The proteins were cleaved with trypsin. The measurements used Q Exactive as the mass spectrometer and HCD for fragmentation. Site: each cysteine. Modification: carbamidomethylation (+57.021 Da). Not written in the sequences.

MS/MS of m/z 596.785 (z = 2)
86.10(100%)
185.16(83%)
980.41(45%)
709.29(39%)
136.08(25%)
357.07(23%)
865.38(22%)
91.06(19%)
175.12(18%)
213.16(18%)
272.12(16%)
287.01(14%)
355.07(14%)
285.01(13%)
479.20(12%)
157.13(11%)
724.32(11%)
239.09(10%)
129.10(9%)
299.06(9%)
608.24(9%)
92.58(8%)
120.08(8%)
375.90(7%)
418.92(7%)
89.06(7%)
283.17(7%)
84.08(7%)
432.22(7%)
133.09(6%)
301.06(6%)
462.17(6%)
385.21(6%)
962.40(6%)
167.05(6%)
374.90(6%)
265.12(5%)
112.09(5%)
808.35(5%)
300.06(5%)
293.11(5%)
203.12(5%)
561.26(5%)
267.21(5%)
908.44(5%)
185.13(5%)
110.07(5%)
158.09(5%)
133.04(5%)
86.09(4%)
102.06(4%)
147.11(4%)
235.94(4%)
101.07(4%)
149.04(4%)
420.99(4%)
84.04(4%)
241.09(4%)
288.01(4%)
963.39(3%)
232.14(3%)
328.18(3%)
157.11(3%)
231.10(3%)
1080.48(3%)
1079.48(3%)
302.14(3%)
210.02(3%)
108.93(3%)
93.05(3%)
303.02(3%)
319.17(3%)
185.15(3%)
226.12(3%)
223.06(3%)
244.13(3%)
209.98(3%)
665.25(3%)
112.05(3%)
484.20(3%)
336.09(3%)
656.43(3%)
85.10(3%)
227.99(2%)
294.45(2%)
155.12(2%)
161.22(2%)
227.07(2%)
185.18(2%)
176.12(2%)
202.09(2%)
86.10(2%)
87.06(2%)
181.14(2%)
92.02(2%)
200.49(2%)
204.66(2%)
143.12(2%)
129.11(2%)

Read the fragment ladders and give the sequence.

Precursor m/z 596.785, charge 2+, neutral mass 1191.555 Da.

y ladder from the C-terminus, baseline water + proton = 19.018:
y1 175.12: +156.10 = R
y2 232.14: +57.02 = G
y3 319.17: +87.03 = S
y4 479.20: +160.03 = C(+57.02)
y5 608.24: +129.04 = E
y6 709.29: +101.05 = T
y7 808.35: +99.06 = V
y8 865.38: +57.03 = G
y9 980.41: +115.03 = D
y10 1079.48: +99.07 = V
The gap from the last y ion to the whole peptide (MH+) is 113.08, which corresponds to L/I

b series (read from the N-terminus; start 1.007, a proton):
b2 213.16: +212.15 = maybe L/I + V; order not shown
b3 328.18: +115.02 = D
b4 385.21: +57.03 = G

The peptide assignment is LVDGVTECSGR, for which the calculated mass is 1191.555 Da. These steps cannot tell L from I.

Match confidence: 0.99
Labelled peaks: 84.04 [imm(E-H2O)] | 86.10 [imm(L/I)] | 102.06 [imm(E)] | 112.09 [imm(R-NH3)] | 129.11 [imm(R)] | 133.04 [imm(C(cam))] | 157.11 [y(1)-H2O] | 158.09 [y(1)-NH3] | 175.12 [y(1)] | 185.16 [a(2)] | 213.16 [b(2)] | 231.10 [int. TE] | 232.14 [y(2)] | 272.12 [int. VDG] | 302.14 [y(3)-NH3] | 319.17 [y(3)] | 328.18 [b(3)] | 385.21 [b(4)] | 462.17 [y(4)-NH3] | 479.20 [y(4)] | 608.24 [y(5)] | 709.29 [y(6)] | 808.35 [y(7)] | 865.38 [y(8)] | 962.40 [y(9)-H2O] | 963.39 [y(9)-NH3] | 980.41 [y(9)] | 1079.48 [y(10)] | 1080.48 [y(10) isotope]